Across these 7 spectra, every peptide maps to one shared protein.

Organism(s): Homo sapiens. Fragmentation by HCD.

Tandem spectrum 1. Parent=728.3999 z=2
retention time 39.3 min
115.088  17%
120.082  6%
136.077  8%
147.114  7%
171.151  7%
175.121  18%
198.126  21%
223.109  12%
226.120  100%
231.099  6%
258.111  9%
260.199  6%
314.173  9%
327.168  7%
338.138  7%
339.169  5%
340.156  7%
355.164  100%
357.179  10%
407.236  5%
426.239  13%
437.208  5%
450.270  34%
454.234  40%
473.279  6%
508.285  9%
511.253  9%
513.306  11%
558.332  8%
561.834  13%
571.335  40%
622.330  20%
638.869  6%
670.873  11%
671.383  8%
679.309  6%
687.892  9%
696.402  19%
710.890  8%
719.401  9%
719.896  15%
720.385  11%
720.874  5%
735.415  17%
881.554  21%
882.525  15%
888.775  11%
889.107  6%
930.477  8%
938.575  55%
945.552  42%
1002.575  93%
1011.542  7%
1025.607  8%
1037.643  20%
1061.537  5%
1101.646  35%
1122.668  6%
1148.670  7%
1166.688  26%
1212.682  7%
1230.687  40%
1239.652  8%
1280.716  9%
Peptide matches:
* PQEVGPLLNTM[Oxidation]IK | strong, 90%
Assigned peaks:
115.088  17% ?
120.082  6% ?
136.077  8% ?
147.114  7% y1
171.151  7% ?
175.121  18% ?
198.126  21% a2
223.109  12% ?
226.120  100% b2
231.099  6% ?
258.111  9% int(QE)
260.199  6% y2
314.173  9% ?
327.168  7% a3
338.138  7% b3-NH3
339.169  5% int(QEV-H2O)
340.156  7% ?
355.164  100% b3
357.179  10% int(QEV)
407.236  5% y3
426.239  13% a4
437.208  5% b4-NH3
450.270  34% ?
454.234  40% b4
473.279  6% y8²⁺
508.285  9% y4
511.253  9% b5
513.306  11% ?
558.332  8% y5-CH4SO
561.834  13% ?
571.335  40% ?
622.330  20% y5
638.869  6% ?
670.873  11% y12-H2O²⁺
671.383  8% ?
679.309  6% ?
687.892  9% ?
696.402  19% p-CH4SO²⁺
710.890  8% ?
719.401  9% p-H2O²⁺
719.896  15% p-NH3²⁺
720.385  11% ?
720.874  5% ?
735.415  17% y6
881.554  21% y8-CH4SO
882.525  15% ?
888.775  11% ?
889.107  6% ?
930.477  8% ?
938.575  55% y9-CH4SO
945.552  42% y8
1002.575  93% y9
1011.542  7% ?
1025.607  8% ?
1037.643  20% y10-CH4SO
1061.537  5% ?
1101.646  35% y10
1122.668  6% ?
1148.670  7% ?
1166.688  26% y11-CH4SO
1212.682  7% y11-H2O
1230.687  40% y11
1239.652  8% ?
1280.716  9% ?

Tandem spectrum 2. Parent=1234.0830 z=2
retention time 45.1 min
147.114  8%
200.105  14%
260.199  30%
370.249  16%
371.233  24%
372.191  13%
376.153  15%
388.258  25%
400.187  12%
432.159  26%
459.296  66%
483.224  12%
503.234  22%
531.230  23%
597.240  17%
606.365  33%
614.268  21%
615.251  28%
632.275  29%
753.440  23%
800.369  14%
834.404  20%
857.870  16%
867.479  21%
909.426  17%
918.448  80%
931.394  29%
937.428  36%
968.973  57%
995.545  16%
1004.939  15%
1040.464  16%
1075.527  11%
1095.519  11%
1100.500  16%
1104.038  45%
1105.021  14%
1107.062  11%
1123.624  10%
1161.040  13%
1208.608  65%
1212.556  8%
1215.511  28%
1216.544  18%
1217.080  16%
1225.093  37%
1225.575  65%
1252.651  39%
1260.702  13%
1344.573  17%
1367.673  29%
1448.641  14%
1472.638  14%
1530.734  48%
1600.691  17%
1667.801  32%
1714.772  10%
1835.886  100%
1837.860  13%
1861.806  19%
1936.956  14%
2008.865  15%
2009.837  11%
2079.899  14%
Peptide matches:
* MEGNVTPAHYDEQQNFFAQIK | very strong, 99%
Assigned peaks:
147.114  8% y1
200.105  14% int(AQ)
260.199  30% y2
370.249  16% y3-H2O
371.233  24% y3-NH3
372.191  13% int(GNVT)
376.153  15% ?
388.258  25% y3
400.187  12% int(EGNV)
432.159  26% b4
459.296  66% y4
483.224  12% ?
503.234  22% a5
531.230  23% b5
597.240  17% ?
606.365  33% y5
614.268  21% b6-H2O
615.251  28% b6-NH3
632.275  29% b6
753.440  23% y6
800.369  14% b8
834.404  20% y13²⁺
857.870  16% b15²⁺
867.479  21% y7
909.426  17% ?
918.448  80% y15²⁺
931.394  29% b16²⁺
937.428  36% b9
968.973  57% y16²⁺
995.545  16% y8
1004.939  15% b17²⁺
1040.464  16% b18²⁺
1075.527  11% y18²⁺
1095.519  11% y19-NH3²⁺
1100.500  16% b10
1104.038  45% y19²⁺
1105.021  14% ?
1107.062  11% ?
1123.624  10% ?
1161.040  13% b20²⁺
1208.608  65% ?
1212.556  8% ?
1215.511  28% b11
1216.544  18% ?
1217.080  16% ?
1225.093  37% p-H2O²⁺
1225.575  65% p-NH3²⁺
1252.651  39% y10
1260.702  13% ?
1344.573  17% b12
1367.673  29% y11
1448.641  14% ?
1472.638  14% b13
1530.734  48% y12
1600.691  17% b14
1667.801  32% y13
1714.772  10% ?
1835.886  100% y15
1837.860  13% ?
1861.806  19% b16
1936.956  14% y16
2008.865  15% b17
2009.837  11% ?
2079.899  14% b18

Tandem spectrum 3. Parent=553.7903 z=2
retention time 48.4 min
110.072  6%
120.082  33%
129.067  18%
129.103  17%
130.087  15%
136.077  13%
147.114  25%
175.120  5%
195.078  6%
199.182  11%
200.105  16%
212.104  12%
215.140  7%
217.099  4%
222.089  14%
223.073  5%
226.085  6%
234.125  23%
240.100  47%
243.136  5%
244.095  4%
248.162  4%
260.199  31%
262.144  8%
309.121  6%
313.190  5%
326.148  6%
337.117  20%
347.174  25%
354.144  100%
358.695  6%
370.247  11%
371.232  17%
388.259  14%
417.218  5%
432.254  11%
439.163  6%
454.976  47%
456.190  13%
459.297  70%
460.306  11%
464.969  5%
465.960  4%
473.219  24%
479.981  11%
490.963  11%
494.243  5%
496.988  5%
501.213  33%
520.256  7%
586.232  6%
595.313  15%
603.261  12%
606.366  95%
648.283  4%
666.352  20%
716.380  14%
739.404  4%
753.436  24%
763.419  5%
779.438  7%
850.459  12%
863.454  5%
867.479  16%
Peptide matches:
* [Gln->pyro-Glu]-QQNFFAQIK | very strong, 99%
Assigned peaks:
110.072  6% ?
120.082  33% Imm-F
129.067  18% ?
129.103  17% y1-H2O
130.087  15% y1-NH3
136.077  13% ?
147.114  25% y1
175.120  5% ?
195.078  6% ?
199.182  11% ?
200.105  16% int(AQ)
212.104  12% a2
215.140  7% ?
217.099  4% ?
222.089  14% b2-H2O
223.073  5% b2-NH3
226.085  6% ?
234.125  23% ?
240.100  47% b2
243.136  5% ?
244.095  4% ?
248.162  4% ?
260.199  31% y2
262.144  8% ?
309.121  6% ?
313.190  5% int(AQI)
326.148  6% a3
337.117  20% b3-NH3
347.174  25% int(FAQ)
354.144  100% b3
358.695  6% ?
370.247  11% y3-H2O
371.232  17% y3-NH3
388.259  14% y3
417.218  5% ?
432.254  11% ?
439.163  6% ?
454.976  47% ?
456.190  13% ?
459.297  70% y4
460.306  11% ?
464.969  5% ?
465.960  4% ?
473.219  24% a4
479.981  11% ?
490.963  11% ?
494.243  5% int(FFAQ)
496.988  5% ?
501.213  33% b4
520.256  7% ?
586.232  6% ?
595.313  15% ?
603.261  12% ?
606.366  95% y5
648.283  4% b5
666.352  20% ?
716.380  14% ?
739.404  4% ?
753.436  24% y6
763.419  5% ?
779.438  7% ?
850.459  12% y7-NH3
863.454  5% ?
867.479  16% y7

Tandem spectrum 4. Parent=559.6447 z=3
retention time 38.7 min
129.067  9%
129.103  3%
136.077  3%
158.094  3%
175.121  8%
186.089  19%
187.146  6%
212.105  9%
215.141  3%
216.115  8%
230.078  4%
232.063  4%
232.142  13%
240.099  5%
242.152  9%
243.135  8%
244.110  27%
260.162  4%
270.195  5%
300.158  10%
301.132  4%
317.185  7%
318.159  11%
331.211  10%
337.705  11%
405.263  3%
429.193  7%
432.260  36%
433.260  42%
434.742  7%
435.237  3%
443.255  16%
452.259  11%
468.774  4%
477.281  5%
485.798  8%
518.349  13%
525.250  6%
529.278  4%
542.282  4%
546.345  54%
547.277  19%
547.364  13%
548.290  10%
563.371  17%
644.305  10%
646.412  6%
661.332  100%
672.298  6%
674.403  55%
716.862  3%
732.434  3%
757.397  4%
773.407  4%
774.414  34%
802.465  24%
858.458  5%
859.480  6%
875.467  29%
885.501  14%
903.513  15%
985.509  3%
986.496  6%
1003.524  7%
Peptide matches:
* RLYLQQTLNDTVGR | very strong, 99%
Assigned peaks:
129.067  9% ?
129.103  3% ?
136.077  3% Imm-Y
158.094  3% y1-NH3
175.121  8% y1
186.089  19% ?
187.146  6% int(TL-CO)
212.105  9% ?
215.141  3% int(TL)
216.115  8% ?
230.078  4% int(ND)
232.063  4% ?
232.142  13% y2
240.099  5% ?
242.152  9% int(LQ)
243.135  8% ?
244.110  27% ?
260.162  4% ?
270.195  5% b2
300.158  10% ?
301.132  4% ?
317.185  7% ?
318.159  11% ?
331.211  10% y3
337.705  11% b5²⁺
405.263  3% a3
429.193  7% ?
432.260  36% y4
433.260  42% b3
434.742  7% ?
435.237  3% ?
443.255  16% b7-H2O²⁺
452.259  11% b7²⁺
468.774  4% ?
477.281  5% ?
485.798  8% ?
518.349  13% a4
525.250  6% ?
529.278  4% y5-H2O
542.282  4% ?
546.345  54% b4
547.277  19% ?
547.364  13% ?
548.290  10% ?
563.371  17% ?
644.305  10% y6-NH3
646.412  6% a5
661.332  100% y6
672.298  6% ?
674.403  55% b5
716.862  3% ?
732.434  3% ?
757.397  4% y7-NH3
773.407  4% ?
774.414  34% y7
802.465  24% b6
858.458  5% ?
859.480  6% ?
875.467  29% y8
885.501  14% b7-H2O
903.513  15% b7
985.509  3% y9-H2O
986.496  6% y9-NH3
1003.524  7% y9

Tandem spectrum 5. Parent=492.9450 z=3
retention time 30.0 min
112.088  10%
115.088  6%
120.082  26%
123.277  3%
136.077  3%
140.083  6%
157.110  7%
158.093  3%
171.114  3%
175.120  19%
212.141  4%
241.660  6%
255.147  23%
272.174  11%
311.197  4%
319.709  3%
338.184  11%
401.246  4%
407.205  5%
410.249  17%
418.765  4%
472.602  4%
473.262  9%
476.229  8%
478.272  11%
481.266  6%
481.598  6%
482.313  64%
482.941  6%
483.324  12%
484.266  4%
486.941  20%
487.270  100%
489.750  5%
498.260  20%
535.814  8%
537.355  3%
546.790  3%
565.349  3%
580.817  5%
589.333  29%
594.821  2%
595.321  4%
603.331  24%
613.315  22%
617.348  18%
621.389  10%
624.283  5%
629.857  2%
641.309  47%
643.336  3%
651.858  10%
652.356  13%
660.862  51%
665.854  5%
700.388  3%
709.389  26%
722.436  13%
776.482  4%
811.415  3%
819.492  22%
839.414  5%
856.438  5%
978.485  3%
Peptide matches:
* RSYSFPTRPIPR | very strong, 99%
Assigned peaks:
112.088  10% Imm-R-NH3
115.088  6% ?
120.082  26% Imm-F
123.277  3% ?
136.077  3% Imm-Y
140.083  6% ?
157.110  7% y1-H2O
158.093  3% y1-NH3
171.114  3% ?
175.120  19% y1
212.141  4% ?
241.660  6% y4²⁺
255.147  23% y2-NH3
272.174  11% y2
311.197  4% y5-NH3²⁺
319.709  3% y5²⁺
338.184  11% ?
401.246  4% ?
407.205  5% b3
410.249  17% y7-NH3²⁺
418.765  4% y7²⁺
472.602  4% ?
473.262  9% ?
476.229  8% b4-H2O
478.272  11% ?
481.266  6% ?
481.598  6% ?
482.313  64% y4
482.941  6% ?
483.324  12% ?
484.266  4% ?
486.941  20% p-H2O³⁺
487.270  100% p-NH3³⁺
489.750  5% b8-NH3²⁺
498.260  20% b8²⁺
535.814  8% y9²⁺
537.355  3% ?
546.790  3% b9²⁺
565.349  3% int(PTRPI)
580.817  5% ?
589.333  29% ?
594.821  2% b10-NH3²⁺
595.321  4% ?
603.331  24% b10²⁺
613.315  22% a5
617.348  18% y10²⁺
621.389  10% y5-NH3
624.283  5% b5-NH3
629.857  2% ?
641.309  47% b5
643.336  3% b11-NH3²⁺
651.858  10% b11²⁺
652.356  13% y11-NH3²⁺
660.862  51% y11²⁺
665.854  5% ?
700.388  3% ?
709.389  26% ?
722.436  13% y6-NH3
776.482  4% ?
811.415  3% a7
819.492  22% y7-NH3
839.414  5% b7
856.438  5% ?
978.485  3% b8-NH3

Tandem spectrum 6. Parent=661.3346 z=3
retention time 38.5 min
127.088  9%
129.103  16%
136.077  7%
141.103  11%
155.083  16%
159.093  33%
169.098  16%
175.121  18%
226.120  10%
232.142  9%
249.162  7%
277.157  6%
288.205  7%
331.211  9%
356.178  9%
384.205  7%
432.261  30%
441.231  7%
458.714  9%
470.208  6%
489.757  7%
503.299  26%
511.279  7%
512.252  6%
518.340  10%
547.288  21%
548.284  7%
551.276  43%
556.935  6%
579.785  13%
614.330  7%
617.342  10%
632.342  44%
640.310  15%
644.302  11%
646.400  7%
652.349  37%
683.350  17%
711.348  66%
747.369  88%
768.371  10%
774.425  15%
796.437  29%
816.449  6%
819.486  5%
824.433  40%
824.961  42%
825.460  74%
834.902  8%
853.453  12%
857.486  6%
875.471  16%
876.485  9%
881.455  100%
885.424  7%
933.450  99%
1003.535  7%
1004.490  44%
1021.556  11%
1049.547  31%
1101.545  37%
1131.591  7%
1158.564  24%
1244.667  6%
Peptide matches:
* PREEAGALGPAWDESQLR | very strong, 99%
Assigned peaks:
127.088  9% int(GP-CO)
129.103  16% ?
136.077  7% ?
141.103  11% int(PA-CO)
155.083  16% int(GP)
159.093  33% Imm-W
169.098  16% int(PA)
175.121  18% y1
226.120  10% int(GPA)
232.142  9% ?
249.162  7% ?
277.157  6% ?
288.205  7% y2
331.211  9% ?
356.178  9% b7²⁺
384.205  7% ?
432.261  30% ?
441.231  7% b9²⁺
458.714  9% y7-NH3²⁺
470.208  6% int(PAWD)
489.757  7% b10²⁺
503.299  26% y4
511.279  7% ?
512.252  6% b4
518.340  10% ?
547.288  21% ?
548.284  7% ?
551.276  43% y9²⁺
556.935  6% ?
579.785  13% y10²⁺
614.330  7% y5-H2O
617.342  10% ?
632.342  44% y5
640.310  15% b6
644.302  11% ?
646.400  7% ?
652.349  37% ?
683.350  17% a7
711.348  66% b7
747.369  88% y6
768.371  10% ?
774.425  15% ?
796.437  29% a8
816.449  6% ?
819.486  5% ?
824.433  40% b8
824.961  42% ?
825.460  74% ?
834.902  8% ?
853.453  12% ?
857.486  6% ?
875.471  16% ?
876.485  9% ?
881.455  100% b9
885.424  7% ?
933.450  99% y7
1003.535  7% ?
1004.490  44% y8
1021.556  11% a11
1049.547  31% b11
1101.545  37% y9
1131.591  7% ?
1158.564  24% y10
1244.667  6% ?

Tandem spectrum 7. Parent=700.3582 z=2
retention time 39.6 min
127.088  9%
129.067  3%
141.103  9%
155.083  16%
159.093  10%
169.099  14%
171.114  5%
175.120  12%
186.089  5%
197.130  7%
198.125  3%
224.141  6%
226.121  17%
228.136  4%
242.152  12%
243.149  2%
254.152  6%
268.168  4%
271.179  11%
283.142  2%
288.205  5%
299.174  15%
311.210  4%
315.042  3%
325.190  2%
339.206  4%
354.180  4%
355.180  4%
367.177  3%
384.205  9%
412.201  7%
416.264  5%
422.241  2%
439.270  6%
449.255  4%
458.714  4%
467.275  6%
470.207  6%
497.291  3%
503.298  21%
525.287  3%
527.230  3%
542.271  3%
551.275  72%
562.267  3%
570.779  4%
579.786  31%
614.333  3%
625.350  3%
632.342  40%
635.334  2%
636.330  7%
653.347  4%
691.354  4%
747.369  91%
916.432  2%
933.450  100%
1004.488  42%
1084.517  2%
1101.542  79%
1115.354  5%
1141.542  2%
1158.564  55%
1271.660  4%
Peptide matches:
* GALGPAWDESQLR | very strong, 99%
Assigned peaks:
127.088  9% int(GP-CO)
129.067  3% b2
141.103  9% int(PA-CO)
155.083  16% int(GP)
159.093  10% Imm-W
169.099  14% int(PA)
171.114  5% int(LG)
175.120  12% y1
186.089  5% ?
197.130  7% ?
198.125  3% ?
224.141  6% b3-H2O
226.121  17% int(GPA)
228.136  4% ?
242.152  12% b3
243.149  2% ?
254.152  6% ?
268.168  4% int(LGP)
271.179  11% y2-NH3
283.142  2% ?
288.205  5% y2
299.174  15% b4
311.210  4% ?
315.042  3% ?
325.190  2% ?
339.206  4% int(ALGP)
354.180  4% ?
355.180  4% int(PAW)
367.177  3% ?
384.205  9% ?
412.201  7% int(GPAW)
416.264  5% y3
422.241  2% ?
439.270  6% ?
449.255  4% b6-H2O
458.714  4% y7-NH3²⁺
467.275  6% ?
470.207  6% int(PAWD)
497.291  3% ?
503.298  21% y4
525.287  3% ?
527.230  3% ?
542.271  3% y9-H2O²⁺
551.275  72% y9²⁺
562.267  3% ?
570.779  4% y10-H2O²⁺
579.786  31% y10²⁺
614.333  3% y5-H2O
625.350  3% a7
632.342  40% y5
635.334  2% b7-H2O
636.330  7% y11²⁺
653.347  4% b7
691.354  4% p-H2O²⁺
747.369  91% y6
916.432  2% y7-NH3
933.450  100% y7
1004.488  42% y8
1084.517  2% y9-NH3
1101.542  79% y9
1115.354  5% ?
1141.542  2% y10-NH3
1158.564  55% y10
1271.660  4% y11

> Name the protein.
Hypoxia-inducible factor 1-alpha inhibitor (HIF1AN, Q9NWT6).

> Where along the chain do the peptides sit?
PREEAGALGPAWDESQLR (16-33), GALGPAWDESQLR (21-33), RSYSFPTRPIPR (33-44), RLYLQQTLNDTVGR (143-156), MEGNVTPAHYDEQQNFFAQIK (191-211), QQNFFAQIK (203-211), PQEVGPLLNTMIK (333-345).

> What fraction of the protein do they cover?
Out of 349 residues, 77; that is 22%.